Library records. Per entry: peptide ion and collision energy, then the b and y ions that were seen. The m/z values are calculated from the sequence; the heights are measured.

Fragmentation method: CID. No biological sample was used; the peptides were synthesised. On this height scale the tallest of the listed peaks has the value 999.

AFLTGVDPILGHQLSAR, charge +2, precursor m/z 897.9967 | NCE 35
332.197 = 8 [b3] | 333.188 = 14 [y3] | 433.245 = 18 [b4] | 441.251 = 5 [y8^2] | 446.272 = 20 [y4]
490.266 = 16 [b5] | 546.320 = 69 [y10^2] | 574.331 = 27 [y5] | 589.334 = 27 [b6] | 603.833 = 24 [y11^2]
611.335 = 15 [b12^2] | 653.367 = 15 [y12^2] | 675.364 = 8 [b13^2] | 681.878 = 44 [y13^2] | 704.361 = 78 [b7]
711.390 = 54 [y6] | 732.402 = 105 [y14^2] | 768.411 = 999 [y7] | 775.422 = 21 [b15^2] | 788.944 = 70 [y15^2]
801.414 = 12 [b8] | 810.941 = 18 [b16^2] | 862.478 = 22 [y16^2] | 881.495 = 107 [y8] | 914.498 = 14 [b9]
994.579 = 12 [y9] | 1027.582 = 26 [b10] | 1084.604 = 13 [b11] | 1091.632 = 447 [y10] | 1206.659 = 204 [y11]
1221.663 = 22 [b12] | 1305.727 = 25 [y12] | 1349.721 = 21 [b13] | 1362.749 = 40 [y13] | 1462.805 = 21 [b14]
1463.797 = 25 [y14] | 1549.837 = 9 [b15] | 1576.881 = 4 [y15] | 1620.874 = 7 [b16] | 1723.949 = 1 [y16]

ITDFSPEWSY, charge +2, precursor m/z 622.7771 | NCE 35
182.081 = 115 [y1] | 215.139 = 15 [b2] | 269.113 = 291 [y2] | 330.166 = 69 [b3] | 455.193 = 179 [y3]
477.234 = 173 [b4] | 564.266 = 607 [b5] | 584.235 = 64 [y4] | 661.319 = 29 [b6] | 681.288 = 999 [y5]
768.320 = 265 [y6] | 790.362 = 218 [b7] | 915.388 = 41 [y7] | 976.441 = 388 [b8] | 1030.415 = 40 [y8]
1063.473 = 327 [b9] | 1131.463 = 29 [y9]

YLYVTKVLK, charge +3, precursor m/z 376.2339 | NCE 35
147.113 = 17 [y1] | 180.136 = 2 [y3^2] | 244.184 = 3 [y4^2] | 260.197 = 15 [y2] | 277.155 = 113 [b2]
294.708 = 10 [y5^2] | 344.242 = 43 [y6^2] | 359.265 = 20 [y3] | 384.718 = 2 [b6^2] | 425.773 = 999 [y7^2]
434.252 = 2 [b7^2] | 440.218 = 6 [b3] | 482.315 = 265 [y8^2] | 487.360 = 11 [y4] | 490.794 = 2 [b8^2]
539.286 = 3 [b4] | 588.408 = 77 [y5] | 640.334 = 2 [b5] | 687.476 = 31 [y6] | 768.429 = 2 [b6]
850.540 = 3 [y7] | 867.497 = 3 [b7]